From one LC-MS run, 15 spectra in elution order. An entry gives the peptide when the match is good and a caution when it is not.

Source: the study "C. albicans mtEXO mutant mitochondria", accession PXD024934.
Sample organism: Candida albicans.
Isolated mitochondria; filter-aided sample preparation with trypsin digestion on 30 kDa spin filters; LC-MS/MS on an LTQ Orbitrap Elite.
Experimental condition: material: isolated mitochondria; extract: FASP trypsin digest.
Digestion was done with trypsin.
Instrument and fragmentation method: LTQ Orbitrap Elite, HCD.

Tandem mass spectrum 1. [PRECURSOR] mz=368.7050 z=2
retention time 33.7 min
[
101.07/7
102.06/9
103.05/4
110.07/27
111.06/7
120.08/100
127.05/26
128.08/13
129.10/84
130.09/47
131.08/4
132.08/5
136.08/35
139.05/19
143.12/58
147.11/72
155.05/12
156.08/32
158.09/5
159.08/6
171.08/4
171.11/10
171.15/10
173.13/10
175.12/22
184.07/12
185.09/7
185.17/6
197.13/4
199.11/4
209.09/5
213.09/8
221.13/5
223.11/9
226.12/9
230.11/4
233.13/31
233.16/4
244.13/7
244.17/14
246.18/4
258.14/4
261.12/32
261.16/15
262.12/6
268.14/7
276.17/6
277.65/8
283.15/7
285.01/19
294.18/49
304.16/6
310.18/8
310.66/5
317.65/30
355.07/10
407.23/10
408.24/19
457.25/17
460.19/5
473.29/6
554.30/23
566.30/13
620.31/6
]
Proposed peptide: unknown
Precursor neutral mass: 735.395 Da

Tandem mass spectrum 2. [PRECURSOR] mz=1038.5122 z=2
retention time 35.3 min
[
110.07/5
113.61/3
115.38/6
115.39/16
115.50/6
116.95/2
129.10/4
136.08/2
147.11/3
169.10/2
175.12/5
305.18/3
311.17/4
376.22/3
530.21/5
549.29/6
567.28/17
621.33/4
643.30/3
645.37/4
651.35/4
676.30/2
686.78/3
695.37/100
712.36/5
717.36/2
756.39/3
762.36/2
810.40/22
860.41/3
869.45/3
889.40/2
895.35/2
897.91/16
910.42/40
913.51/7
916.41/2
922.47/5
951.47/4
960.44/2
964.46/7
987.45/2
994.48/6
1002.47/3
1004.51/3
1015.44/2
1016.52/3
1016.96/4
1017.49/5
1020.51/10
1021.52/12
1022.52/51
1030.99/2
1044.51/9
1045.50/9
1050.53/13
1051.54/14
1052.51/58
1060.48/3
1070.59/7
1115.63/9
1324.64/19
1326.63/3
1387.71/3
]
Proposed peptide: no peptide assigned
Precursor neutral mass: 2075.010 Da

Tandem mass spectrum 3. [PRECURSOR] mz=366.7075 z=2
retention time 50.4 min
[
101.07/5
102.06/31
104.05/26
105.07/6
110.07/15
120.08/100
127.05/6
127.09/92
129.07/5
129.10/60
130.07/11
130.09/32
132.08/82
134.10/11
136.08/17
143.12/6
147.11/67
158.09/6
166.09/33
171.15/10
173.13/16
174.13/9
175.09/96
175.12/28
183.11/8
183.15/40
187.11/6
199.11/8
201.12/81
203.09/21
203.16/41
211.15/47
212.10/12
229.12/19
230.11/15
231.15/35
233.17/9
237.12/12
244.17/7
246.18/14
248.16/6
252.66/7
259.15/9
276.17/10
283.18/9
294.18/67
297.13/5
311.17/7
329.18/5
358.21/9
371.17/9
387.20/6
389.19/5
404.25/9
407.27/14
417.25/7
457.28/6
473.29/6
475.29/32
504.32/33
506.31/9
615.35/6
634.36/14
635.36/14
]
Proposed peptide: none found
Precursor neutral mass: 731.400 Da

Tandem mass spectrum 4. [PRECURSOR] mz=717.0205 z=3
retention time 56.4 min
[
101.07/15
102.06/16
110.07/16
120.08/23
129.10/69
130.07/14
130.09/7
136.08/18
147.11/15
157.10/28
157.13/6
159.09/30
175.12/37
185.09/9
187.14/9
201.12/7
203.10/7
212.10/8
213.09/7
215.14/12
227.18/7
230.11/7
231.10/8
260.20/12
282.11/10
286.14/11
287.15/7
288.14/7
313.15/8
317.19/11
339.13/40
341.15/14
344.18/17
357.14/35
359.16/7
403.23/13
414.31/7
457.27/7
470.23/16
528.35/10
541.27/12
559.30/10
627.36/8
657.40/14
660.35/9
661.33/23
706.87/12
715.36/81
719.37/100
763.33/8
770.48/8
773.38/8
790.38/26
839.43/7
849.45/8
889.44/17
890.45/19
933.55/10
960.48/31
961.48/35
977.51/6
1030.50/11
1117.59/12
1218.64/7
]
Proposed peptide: no peptide assigned
Precursor neutral mass: 2148.040 Da

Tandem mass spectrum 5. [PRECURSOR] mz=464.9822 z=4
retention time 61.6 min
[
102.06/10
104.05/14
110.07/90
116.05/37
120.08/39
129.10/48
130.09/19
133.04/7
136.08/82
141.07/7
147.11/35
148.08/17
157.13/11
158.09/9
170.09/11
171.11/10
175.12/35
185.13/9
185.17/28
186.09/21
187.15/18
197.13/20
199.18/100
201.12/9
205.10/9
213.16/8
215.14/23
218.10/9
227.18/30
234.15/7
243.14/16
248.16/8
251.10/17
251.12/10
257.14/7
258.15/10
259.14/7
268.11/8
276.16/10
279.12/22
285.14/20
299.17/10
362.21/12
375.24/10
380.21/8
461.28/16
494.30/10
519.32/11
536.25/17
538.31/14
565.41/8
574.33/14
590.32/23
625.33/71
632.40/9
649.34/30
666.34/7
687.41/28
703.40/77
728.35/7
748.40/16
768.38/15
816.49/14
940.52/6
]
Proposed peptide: none found
Precursor neutral mass: 1855.900 Da
A peptide near this m/z would explain some peaks: IIIEVNTK/2 at m/z 465.29, with y1 (147.11), b2 (227.18), y2 (248.16), y3 (362.21), y4 (461.28), y5 (590.32), y6 (703.40), y7 (816.49)

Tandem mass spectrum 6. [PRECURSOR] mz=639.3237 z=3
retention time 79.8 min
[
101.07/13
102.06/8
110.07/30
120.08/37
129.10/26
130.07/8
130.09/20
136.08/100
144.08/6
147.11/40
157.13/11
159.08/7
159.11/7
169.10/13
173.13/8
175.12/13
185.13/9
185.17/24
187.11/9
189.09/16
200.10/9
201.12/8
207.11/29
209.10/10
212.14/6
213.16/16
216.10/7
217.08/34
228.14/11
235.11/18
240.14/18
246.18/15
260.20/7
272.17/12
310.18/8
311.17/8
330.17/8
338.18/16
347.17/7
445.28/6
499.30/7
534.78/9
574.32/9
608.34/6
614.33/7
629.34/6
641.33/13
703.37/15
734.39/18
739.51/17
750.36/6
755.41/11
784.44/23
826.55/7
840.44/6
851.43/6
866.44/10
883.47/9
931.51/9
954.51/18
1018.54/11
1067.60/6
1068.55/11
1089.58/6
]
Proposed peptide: unidentified
Precursor neutral mass: 1914.949 Da

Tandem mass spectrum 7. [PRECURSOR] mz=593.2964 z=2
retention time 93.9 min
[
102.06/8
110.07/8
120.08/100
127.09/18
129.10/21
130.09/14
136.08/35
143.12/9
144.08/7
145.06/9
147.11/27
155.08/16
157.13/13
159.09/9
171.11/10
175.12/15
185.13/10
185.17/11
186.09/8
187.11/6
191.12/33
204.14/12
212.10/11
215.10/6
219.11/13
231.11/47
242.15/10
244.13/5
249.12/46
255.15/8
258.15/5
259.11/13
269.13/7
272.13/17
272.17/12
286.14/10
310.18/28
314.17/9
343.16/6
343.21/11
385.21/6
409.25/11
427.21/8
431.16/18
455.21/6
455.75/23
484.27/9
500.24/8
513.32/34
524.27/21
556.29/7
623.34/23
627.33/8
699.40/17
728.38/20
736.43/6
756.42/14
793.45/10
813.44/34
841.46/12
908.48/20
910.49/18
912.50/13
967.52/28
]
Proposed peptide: not identified
Precursor neutral mass: 1184.578 Da
A peptide near this m/z would explain some peaks: AFGPGGWGLAPR/2 at m/z 593.32, with y1 (175.12), b2 (219.11), y2 (272.17), y3 (343.21), y5 (513.32), y7 (756.42), y8 (813.44), y9 (910.49), y10 (967.52)

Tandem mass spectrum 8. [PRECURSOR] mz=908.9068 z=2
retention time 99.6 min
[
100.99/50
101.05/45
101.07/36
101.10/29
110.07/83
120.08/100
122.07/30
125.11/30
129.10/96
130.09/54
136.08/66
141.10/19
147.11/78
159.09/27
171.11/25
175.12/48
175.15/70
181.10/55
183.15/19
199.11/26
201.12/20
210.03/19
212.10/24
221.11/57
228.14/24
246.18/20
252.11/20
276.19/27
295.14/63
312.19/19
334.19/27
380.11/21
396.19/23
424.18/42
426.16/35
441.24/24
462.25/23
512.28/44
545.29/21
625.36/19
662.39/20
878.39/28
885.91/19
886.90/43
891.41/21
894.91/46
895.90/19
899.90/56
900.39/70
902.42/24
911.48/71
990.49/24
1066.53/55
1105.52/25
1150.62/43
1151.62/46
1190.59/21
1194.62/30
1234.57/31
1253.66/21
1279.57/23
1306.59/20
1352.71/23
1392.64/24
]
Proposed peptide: not identified
Precursor neutral mass: 1815.799 Da

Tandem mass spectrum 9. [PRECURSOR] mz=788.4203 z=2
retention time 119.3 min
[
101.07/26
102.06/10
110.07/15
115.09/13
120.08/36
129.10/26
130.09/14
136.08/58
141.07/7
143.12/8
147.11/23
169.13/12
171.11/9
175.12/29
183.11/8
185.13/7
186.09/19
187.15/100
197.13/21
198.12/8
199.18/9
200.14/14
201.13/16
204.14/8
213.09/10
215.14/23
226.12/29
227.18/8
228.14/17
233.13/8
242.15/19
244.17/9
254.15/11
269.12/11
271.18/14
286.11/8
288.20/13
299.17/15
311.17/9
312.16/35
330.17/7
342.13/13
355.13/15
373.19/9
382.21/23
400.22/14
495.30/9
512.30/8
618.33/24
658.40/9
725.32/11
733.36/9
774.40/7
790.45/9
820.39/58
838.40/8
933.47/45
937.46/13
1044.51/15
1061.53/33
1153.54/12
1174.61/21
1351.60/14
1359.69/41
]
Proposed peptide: none found
Precursor neutral mass: 1574.826 Da
A peptide near this m/z would explain some peaks: TIGGALQISDNSELR/2 at m/z 787.42, with y1 (175.12), b2 (215.14), y2 (288.20), b5 (400.22), y7 (820.39), y8 (933.47), y10 (1174.61), y13 (1359.69)

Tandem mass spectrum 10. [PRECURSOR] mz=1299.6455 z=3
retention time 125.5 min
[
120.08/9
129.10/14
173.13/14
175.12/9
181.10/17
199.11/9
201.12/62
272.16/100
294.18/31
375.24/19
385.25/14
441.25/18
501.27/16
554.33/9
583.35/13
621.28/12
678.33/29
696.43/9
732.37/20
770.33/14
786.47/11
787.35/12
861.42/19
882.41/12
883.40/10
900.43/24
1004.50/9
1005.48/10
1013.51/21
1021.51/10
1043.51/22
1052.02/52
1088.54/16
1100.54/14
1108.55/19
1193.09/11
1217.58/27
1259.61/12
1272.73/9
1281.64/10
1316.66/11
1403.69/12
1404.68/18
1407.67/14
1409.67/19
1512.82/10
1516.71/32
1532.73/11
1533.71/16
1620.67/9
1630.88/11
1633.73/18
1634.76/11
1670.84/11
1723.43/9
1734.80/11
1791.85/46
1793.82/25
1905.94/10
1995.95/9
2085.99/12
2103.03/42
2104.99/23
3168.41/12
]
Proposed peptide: not identified
Precursor neutral mass: 3895.915 Da

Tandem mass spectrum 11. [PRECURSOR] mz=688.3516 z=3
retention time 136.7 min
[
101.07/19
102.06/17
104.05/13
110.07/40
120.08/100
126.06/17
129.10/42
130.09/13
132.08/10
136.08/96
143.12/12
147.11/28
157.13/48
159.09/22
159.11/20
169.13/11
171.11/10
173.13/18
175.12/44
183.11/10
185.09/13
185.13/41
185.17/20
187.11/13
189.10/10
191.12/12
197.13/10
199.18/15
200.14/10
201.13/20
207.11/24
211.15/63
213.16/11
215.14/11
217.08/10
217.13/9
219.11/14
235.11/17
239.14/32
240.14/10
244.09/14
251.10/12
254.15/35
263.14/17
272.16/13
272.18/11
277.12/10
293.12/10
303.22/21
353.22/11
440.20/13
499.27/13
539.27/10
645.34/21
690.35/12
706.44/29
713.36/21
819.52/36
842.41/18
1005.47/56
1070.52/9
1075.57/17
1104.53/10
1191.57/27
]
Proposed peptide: unidentified
Precursor neutral mass: 2062.033 Da

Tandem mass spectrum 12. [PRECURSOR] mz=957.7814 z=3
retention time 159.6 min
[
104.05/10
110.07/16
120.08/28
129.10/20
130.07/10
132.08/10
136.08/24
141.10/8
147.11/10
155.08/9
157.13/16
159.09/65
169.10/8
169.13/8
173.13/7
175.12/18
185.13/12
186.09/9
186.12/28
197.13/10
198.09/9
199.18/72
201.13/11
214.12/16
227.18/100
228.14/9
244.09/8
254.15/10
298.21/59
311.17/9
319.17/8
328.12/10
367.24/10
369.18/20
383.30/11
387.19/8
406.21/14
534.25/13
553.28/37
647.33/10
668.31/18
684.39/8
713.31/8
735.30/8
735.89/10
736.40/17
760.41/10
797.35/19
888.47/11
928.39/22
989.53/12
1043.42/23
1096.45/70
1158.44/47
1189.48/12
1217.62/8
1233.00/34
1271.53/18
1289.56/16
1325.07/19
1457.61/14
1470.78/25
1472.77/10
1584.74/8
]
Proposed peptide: no confident match
Precursor neutral mass: 2870.322 Da

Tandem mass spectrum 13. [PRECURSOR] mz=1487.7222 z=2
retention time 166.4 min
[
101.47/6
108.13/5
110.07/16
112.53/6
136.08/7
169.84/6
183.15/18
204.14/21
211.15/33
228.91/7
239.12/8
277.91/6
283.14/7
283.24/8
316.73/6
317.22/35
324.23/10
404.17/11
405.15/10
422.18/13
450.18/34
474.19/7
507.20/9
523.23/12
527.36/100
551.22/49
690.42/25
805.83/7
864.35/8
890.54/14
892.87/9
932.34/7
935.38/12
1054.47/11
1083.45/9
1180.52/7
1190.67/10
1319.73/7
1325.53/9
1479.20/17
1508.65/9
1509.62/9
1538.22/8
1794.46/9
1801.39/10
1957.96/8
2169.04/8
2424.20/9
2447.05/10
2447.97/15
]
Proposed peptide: unidentified
Precursor neutral mass: 2973.430 Da

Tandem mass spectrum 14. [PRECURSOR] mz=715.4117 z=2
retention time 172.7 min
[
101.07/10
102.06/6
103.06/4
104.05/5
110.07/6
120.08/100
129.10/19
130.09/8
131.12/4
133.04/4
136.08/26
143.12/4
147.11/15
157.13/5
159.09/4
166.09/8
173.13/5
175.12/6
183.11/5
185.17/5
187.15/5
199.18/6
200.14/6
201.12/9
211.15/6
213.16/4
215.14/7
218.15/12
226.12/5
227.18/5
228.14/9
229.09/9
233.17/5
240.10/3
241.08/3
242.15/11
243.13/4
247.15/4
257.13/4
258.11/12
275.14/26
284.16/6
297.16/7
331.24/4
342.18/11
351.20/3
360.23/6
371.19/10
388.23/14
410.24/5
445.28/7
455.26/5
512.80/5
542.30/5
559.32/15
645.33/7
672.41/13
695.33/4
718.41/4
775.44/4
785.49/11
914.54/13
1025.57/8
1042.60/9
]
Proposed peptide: QVLSNIVLPTMSK, 0.30; else ISETDARIRQLK, 0.10; else anything else, 0.60
Precursor neutral mass: 1428.809 Da
What each peak is (best match): y1 +K (147.11), y7(2+) (388.23), b2 +QV (228.14), b5 +LSN (542.30), y1-H2O (129.10), y1-NH3 (130.09), b4-H2O (410.24), a1 (101.07), a2 (200.14), immonium M (104.05)

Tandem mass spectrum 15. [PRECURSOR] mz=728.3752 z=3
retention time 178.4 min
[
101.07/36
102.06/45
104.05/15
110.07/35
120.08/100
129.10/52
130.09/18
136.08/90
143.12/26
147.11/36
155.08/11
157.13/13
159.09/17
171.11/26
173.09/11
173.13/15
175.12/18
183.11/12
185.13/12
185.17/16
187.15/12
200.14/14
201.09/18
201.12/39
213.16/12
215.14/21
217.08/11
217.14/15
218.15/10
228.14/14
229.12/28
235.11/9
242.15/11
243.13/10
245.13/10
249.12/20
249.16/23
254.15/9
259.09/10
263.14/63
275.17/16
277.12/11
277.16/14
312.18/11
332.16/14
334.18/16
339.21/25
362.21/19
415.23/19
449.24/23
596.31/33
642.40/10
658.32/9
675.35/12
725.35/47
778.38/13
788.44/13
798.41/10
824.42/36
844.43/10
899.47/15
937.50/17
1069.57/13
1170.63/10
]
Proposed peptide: no confident match
Precursor neutral mass: 2182.104 Da